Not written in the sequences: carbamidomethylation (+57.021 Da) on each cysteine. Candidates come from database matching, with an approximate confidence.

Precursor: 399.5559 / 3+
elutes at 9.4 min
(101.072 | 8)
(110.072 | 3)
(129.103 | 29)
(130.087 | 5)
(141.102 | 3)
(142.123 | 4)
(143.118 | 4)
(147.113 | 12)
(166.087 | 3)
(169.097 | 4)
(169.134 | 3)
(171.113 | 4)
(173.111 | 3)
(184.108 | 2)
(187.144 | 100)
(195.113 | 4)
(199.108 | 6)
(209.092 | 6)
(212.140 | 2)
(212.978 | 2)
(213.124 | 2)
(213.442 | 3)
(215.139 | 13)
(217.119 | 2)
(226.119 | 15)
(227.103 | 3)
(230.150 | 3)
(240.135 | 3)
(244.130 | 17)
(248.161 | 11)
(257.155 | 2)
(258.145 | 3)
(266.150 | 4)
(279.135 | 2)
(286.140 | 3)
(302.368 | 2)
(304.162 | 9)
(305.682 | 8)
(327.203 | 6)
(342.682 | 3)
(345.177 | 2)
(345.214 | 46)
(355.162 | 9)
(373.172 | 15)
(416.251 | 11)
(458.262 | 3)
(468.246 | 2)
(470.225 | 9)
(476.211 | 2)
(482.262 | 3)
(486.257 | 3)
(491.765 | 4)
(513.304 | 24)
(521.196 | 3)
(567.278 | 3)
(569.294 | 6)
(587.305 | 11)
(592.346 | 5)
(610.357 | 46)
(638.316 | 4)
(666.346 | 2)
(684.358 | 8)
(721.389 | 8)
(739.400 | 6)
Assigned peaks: 187.144 is a2 | 345.214 is y3 | 610.357 is y6 | 129.103 is y1-H2O | 513.304 is y5 | 244.130 is int. DK | 373.172 is int. DKE | 215.139 is b2 | 147.113 is y1 | 587.305 is b5 | 416.251 is y4 | 248.161 is y2 | 355.162 is int. DKE-H2O | 470.225 is int. DKEP | 721.389 is y7-H2O | 305.682 is y6++ | 684.358 is b6 | 569.294 is b5-H2O | 739.400 is y7 | 199.108 is int. PT | 327.203 is y3-H2O | 209.092 is int. EP-H2O | 130.087 is y1-NH3 | 592.346 is y6-H2O | 195.113 is int. PP | 491.765 is y9++ | 266.150 is int. PPA | 171.113 is int. PT-CO | 169.097 is int. PA | 230.150 is y2-H2O | 458.262 is b4 | 486.257 is int. IDKE | 240.135 is int. KE-H2O | 342.682 is b6++ | 173.111 is y3++ | 141.102 is int. PA-CO | 258.145 is int. KE | 227.103 is int. EP | 257.155 is y5++ | 666.346 is b6-H2O
Interpretation: TIDKEPPAPTK (confident)
Elemental formula: C53H89N13O18
Theoretical neutral mass: 1195.6449 Da
Bonds covered: 8 of 10
Observed mass: 1195.646 Da

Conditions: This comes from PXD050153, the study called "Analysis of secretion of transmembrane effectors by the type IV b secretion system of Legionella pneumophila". Species sampled: Legionella pneumophila. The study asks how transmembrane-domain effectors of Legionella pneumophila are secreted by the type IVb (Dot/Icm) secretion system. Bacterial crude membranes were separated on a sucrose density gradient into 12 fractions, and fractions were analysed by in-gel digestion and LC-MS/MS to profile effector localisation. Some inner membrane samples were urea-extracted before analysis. The protease used was trypsin. The measurements used Q Exactive as the mass spectrometer and HCD for fragmentation.